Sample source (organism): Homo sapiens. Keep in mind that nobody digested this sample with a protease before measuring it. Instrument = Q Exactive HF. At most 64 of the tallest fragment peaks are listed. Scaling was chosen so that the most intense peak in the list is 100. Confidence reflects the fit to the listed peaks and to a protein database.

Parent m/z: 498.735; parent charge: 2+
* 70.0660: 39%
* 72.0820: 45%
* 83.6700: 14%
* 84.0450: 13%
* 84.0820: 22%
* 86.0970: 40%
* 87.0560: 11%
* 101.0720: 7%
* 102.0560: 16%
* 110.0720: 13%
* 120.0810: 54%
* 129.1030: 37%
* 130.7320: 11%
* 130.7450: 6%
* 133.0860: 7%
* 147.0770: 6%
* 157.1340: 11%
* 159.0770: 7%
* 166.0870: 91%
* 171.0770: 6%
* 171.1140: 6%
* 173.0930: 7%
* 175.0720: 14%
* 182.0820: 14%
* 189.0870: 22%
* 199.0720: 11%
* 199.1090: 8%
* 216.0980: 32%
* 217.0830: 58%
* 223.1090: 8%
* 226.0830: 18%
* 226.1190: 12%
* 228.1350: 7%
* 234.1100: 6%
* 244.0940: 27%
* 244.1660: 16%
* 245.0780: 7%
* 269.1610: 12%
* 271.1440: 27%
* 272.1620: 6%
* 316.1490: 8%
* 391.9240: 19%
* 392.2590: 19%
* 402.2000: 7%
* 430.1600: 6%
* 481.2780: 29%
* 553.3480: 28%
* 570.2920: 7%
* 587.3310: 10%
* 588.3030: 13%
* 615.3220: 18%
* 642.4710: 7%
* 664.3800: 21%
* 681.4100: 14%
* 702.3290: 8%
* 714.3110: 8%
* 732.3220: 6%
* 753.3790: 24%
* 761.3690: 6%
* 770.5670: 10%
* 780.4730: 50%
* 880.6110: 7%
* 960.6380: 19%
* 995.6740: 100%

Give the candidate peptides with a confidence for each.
{"NEGEKSSVF": "95%"}

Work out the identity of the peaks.
166.0870	y1
753.3790	y7
244.0940	b2
430.1600	b4
732.3220	b7
226.0830	b2-H2O
714.3110	b7-H2O
87.0560	a1
216.0980	a2
402.2000	int(GEKS)
72.0820	imm. V
84.0450	imm. E-H2O
84.0820	imm. K-NH3
102.0560	imm. E
120.0810	imm. F

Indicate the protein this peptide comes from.
Probable phospholipid-transporting ATPase IM (ATP8B4, Q8TF62), residues 313 to 321.

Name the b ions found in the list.
b2, b4 and b7.

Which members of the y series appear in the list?
y1 and y7.

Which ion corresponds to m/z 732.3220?
m/z: 732.3220 | Ion: b7 | Description: the first 7 residues (NEGEKSS), charge 1+